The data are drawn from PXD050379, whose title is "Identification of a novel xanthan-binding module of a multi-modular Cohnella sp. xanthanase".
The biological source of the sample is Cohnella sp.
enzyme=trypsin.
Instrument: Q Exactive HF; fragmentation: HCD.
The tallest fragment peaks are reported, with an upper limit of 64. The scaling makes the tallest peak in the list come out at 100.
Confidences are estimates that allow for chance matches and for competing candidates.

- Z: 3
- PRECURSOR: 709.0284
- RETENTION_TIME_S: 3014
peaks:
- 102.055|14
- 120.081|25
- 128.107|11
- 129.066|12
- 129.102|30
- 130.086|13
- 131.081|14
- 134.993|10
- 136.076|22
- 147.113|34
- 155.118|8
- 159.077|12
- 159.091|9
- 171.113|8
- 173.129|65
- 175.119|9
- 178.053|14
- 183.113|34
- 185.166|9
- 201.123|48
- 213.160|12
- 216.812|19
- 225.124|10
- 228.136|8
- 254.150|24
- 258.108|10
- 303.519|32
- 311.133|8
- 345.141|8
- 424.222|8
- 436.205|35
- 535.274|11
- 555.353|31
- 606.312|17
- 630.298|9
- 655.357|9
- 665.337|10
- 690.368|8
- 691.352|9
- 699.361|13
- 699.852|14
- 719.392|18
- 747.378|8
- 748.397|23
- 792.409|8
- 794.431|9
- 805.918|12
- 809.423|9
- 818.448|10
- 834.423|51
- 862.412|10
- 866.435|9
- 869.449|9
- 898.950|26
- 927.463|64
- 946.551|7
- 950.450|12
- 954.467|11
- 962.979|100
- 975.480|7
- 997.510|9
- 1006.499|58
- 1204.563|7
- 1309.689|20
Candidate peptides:
1. LSAGEGDSVTFDKVLAVSSDK (99%)
Chemical formula: C91H149N23O35 | Theoretical neutral mass: 2124.0586 Da | Error: +2.2 ppm | Explained intensity: 70% | Bonds covered: 15 of 20 | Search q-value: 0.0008 | Neutral mass: 2124.063 Da | Order taken from the database: S8-V9, T10-D12, S18-D20
Matched peaks: 147.113 is y1, 436.205 is y4, 535.274 is y5, 606.312 is y6, 719.392 is y7, 818.448 is y8, 946.551 is y9, 1309.689 is y12, 655.357 is y12 2+, 748.397 is y14 2+, 805.918 is y15 2+, 834.423 is y16 2+, 898.950 is y17 2+, 927.463 is y18 2+, 962.979 is y19 2+, 1006.499 is y20 2+, 201.123 is b2, 129.102 is y1-H2O, 130.086 is y1-NH3, 954.467 is y19-NH3 2+, 183.113 is b2-H2O, 254.150 is b3-H2O, 173.129 is a2, 129.066 is AG internal, 131.081 is SA-CO internal, 159.077 is SA internal, 171.113 is AV internal, 185.166 is VL-CO internal, 213.160 is VL internal, 258.108 is AGE internal, 345.141 is SAGE internal, 102.055 is E immonium, 120.081 is F immonium